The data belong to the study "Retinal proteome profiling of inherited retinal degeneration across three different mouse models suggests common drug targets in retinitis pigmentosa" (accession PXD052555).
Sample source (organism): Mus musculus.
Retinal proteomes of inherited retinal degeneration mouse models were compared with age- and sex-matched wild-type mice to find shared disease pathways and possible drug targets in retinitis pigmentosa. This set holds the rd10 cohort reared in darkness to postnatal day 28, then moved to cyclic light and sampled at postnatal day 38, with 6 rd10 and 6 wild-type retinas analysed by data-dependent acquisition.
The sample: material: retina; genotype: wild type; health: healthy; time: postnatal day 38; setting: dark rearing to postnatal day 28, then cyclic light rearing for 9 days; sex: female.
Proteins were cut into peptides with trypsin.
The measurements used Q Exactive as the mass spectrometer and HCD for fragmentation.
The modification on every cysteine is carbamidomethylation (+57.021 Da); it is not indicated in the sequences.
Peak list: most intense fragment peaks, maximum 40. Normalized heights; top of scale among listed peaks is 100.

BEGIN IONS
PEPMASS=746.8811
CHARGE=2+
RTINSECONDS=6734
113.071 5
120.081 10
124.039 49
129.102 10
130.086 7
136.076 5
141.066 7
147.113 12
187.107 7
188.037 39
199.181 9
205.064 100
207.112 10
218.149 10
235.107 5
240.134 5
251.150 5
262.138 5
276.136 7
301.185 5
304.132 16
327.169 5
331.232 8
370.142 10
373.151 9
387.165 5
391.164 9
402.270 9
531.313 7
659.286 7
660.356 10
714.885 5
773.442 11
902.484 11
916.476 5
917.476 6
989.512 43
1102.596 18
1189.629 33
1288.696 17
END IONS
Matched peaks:
| m/z | ion |
|---|---|
| 129.10 | y1-H2O |
| 130.09 | y1-NH3 |
| 141.07 | b2-CH4SO |
| 147.11 | y1 |
| 187.11 | internal VS |
| 205.06 | b2 |
| 218.15 | y2 |
| 240.13 | b3-CH4SO |
| 276.14 | a3 |
| 304.13 | b3 |
| 331.23 | y3 |
| 373.15 | b4-H2O |
| 391.16 | b4 |
| 402.27 | y4 |
| 531.31 | y5 |
| 660.36 | y6 |
| 714.89 | precursor-CH4SO++ |
| 773.44 | y7 |
| 902.48 | y8 |
| 989.51 | y9 |
| 1102.60 | y10 |
| 1189.63 | y11 |
| 1288.70 | y12 |
Match: GM[+15.9949]VSLSEIEEALAK, probability 99%
Mass error: -0.9 ppm
Protein match: Microtubule-associated protein 4 (Map4, P27546)
Position in protein: 378-391
Organism: Mus musculus
Neutral mass: 1491.748 Da